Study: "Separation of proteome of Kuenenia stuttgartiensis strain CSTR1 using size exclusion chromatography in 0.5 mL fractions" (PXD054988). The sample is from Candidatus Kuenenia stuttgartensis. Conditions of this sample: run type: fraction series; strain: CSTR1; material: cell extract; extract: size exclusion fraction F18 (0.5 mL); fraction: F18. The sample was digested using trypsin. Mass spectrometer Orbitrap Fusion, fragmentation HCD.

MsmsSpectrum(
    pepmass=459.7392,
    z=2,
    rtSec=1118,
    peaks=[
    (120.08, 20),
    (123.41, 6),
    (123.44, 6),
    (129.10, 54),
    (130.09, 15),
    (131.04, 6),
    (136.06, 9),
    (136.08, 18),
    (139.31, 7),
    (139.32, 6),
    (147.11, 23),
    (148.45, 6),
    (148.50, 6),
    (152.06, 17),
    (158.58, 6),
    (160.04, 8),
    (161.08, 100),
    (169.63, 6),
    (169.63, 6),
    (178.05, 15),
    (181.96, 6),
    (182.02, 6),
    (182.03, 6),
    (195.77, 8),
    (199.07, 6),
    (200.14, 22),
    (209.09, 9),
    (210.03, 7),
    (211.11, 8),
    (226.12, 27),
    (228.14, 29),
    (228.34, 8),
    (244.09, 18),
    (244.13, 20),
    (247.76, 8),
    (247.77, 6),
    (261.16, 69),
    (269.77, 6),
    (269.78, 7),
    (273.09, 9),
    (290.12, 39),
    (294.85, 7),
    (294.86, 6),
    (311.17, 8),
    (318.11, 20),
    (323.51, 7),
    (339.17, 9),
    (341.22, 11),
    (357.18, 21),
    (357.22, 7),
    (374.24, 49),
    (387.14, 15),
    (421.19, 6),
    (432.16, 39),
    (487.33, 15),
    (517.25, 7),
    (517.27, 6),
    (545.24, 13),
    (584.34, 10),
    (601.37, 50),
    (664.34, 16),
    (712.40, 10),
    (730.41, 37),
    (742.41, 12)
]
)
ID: [Carbamidomethyl]-MENILNK
P(correct): 90%
Could also be: n/a
Error: -0.2 ppm; Matched intensity: 66%; Backbone bonds with an ion: 6 of 6; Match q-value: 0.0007; Precursor neutral mass: 917.464 Da; Order taken from the database: none
Annotation: {"161.08": "a(1)+", "261.16": "y(2)+", "129.10": "y(1)-H2O+", "601.37": "y(5)+", "374.24": "y(3)+", "290.12": "a(2)+", "432.16": "b(3)+", "730.41": "y(6)+", "228.14": "internal-NI", "147.11": "y(1)+", "200.14": "internal-NI-CO", "357.18": "internal-ENI", "318.11": "b(2)+", "244.13": "y(2)-NH3+", "244.09": "internal-EN", "487.33": "y(4)+", "130.09": "y(1)-NH3+", "545.24": "b(4)+", "341.22": "internal-NIL", "712.40": "y(6)-H2O+", "584.34": "y(5)-NH3+", "339.17": "internal-ENI-H2O", "357.22": "y(3)-NH3+", "517.25": "a(4)+"}